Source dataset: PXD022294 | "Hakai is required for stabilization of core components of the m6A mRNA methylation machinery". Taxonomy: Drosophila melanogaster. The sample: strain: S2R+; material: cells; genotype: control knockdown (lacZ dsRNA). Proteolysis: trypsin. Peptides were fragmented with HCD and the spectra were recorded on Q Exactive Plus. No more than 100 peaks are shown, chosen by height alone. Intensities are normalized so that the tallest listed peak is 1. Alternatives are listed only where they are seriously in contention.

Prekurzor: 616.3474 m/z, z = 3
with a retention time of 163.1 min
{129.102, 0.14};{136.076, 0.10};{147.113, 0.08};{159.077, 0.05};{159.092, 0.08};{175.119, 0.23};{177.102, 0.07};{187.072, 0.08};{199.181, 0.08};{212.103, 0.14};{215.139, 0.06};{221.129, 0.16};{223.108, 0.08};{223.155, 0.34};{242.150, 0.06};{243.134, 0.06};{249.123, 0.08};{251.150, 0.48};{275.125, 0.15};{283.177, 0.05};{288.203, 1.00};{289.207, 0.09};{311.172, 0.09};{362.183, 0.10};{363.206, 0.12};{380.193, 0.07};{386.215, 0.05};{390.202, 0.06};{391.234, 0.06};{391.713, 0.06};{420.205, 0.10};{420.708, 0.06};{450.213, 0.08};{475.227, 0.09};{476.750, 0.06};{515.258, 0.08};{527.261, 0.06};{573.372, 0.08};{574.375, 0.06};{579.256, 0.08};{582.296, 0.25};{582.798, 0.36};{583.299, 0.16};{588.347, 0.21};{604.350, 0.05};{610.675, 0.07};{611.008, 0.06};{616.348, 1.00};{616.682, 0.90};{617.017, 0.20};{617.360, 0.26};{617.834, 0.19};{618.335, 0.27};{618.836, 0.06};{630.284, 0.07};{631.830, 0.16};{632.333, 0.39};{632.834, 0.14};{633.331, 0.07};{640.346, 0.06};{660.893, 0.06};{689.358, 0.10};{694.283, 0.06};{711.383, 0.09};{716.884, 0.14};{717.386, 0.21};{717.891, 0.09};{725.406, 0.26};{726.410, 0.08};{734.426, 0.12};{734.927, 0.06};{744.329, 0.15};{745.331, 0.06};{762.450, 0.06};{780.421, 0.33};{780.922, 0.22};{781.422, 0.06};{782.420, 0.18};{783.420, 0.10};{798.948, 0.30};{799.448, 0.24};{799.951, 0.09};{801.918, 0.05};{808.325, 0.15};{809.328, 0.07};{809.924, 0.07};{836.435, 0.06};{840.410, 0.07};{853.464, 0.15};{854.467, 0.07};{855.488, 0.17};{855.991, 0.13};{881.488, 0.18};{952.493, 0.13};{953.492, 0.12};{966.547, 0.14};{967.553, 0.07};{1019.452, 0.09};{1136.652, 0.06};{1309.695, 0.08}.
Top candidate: HLEFLAAVLQHGKDLR (0.99)
Molecular formula: C84H135N25O22; Theoretical neutral mass: 1846.0214 Da; Mass error: -0.5 ppm; Share of listed intensity explained: 58%; Bond coverage: 13 of 15; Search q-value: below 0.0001; Precursor neutral mass: 1846.020 Da; Order not fixed by the main ion series: G12-D14
Ions assigned:
175.12,y1
215.14,internal-LE-CO
223.16,a2
242.15,internal-LQ
243.13,internal-LE
251.15,b2
288.20,y2
289.21,y2 M+1
362.18,b3-H2O
363.21,y6++
380.19,b3
390.20,internal-LEF
391.71,b7++
527.26,b4
588.35,y5
604.35,y11++
610.68,prec-NH3+++
611.01,prec-NH3+++ M+1
616.35,prec+++
616.68,prec+++ M+1
617.02,prec+++ M+2
640.35,b5
660.89,y12++
711.38,b6
725.41,y6
726.41,y6 M+1
734.43,y13++
734.93,y13++ M+1
780.42,b14++
780.92,b14++ M+1
781.42,b14++ M+2
782.42,b7
783.42,b7 M+1
798.95,y14++
799.45,y14++ M+1
799.95,y14++ M+2
836.44,y7-NH3
853.46,y7
854.47,y7 M+1
855.49,y15++
855.99,y15++ M+1
881.49,b8
966.55,y8
967.55,y8 M+1
1136.65,y10